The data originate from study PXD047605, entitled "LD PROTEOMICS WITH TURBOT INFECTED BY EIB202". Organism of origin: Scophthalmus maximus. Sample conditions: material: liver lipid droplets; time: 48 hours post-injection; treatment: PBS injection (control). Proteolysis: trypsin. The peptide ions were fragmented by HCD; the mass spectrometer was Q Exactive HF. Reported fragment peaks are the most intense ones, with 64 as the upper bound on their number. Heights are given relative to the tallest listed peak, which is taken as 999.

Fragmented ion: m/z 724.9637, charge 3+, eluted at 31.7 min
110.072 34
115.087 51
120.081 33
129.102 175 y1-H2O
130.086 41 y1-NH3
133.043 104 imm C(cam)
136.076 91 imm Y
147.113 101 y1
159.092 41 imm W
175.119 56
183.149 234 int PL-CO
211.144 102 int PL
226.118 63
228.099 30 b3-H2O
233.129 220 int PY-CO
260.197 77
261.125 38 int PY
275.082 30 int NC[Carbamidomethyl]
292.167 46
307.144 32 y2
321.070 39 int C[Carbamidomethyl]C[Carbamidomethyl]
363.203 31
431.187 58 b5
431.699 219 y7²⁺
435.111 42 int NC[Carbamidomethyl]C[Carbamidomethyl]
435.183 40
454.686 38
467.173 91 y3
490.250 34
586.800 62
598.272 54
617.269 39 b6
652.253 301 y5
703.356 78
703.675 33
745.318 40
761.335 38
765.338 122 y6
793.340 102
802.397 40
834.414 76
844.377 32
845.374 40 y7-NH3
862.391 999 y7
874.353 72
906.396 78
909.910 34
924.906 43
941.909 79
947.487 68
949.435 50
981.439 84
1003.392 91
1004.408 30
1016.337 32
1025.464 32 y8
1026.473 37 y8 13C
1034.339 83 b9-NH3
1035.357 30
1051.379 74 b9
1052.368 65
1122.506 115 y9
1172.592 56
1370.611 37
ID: GSTGQWNC[Carbamidomethyl]C[Carbamidomethyl]PYPLGQC[Carbamidomethyl]C[Carbamidomethyl]K
ID confidence: 0.99
Alternative assignments: -
Monoisotopic mass: 2171.8645 Da; Precursor mass error: +2.2 ppm; Share of listed intensity explained: 65%; Backbone bonds with an ion: 10 of 17; From protein: Granulins domain-containing protein (LOC118292178, A0A8D3APB7); Position in protein: 242-259; Precursor neutral mass: 2171.869 Da; Order taken from the database: G1-Q5, N7-C9, G14-Q15